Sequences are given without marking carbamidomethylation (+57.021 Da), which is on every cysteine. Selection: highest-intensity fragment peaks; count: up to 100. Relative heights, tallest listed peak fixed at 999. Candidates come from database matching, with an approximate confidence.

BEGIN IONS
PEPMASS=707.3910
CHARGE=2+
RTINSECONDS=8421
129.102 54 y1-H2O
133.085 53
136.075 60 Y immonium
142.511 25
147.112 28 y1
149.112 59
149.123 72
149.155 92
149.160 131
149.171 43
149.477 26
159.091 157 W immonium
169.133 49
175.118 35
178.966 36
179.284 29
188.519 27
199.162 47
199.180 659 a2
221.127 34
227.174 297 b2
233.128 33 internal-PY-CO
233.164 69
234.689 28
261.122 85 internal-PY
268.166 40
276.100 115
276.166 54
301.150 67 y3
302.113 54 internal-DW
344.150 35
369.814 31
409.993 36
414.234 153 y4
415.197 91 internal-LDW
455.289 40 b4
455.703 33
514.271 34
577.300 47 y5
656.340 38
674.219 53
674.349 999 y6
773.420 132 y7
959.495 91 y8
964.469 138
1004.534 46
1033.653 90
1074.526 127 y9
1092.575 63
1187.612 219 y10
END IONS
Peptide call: LILDWVPYIN[Ammonia-loss]GK [0.75]

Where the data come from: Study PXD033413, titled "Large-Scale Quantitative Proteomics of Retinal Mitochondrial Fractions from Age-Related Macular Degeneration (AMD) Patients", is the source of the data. Source organism: Homo sapiens. Conditions of this sample: material: retinal pigment epithelium, organelle-enriched fraction; clinical group: no AMD (Minnesota Grading System stage 1). The proteins underwent trypsin digestion. Acquisition was done on Orbitrap Fusion Lumos.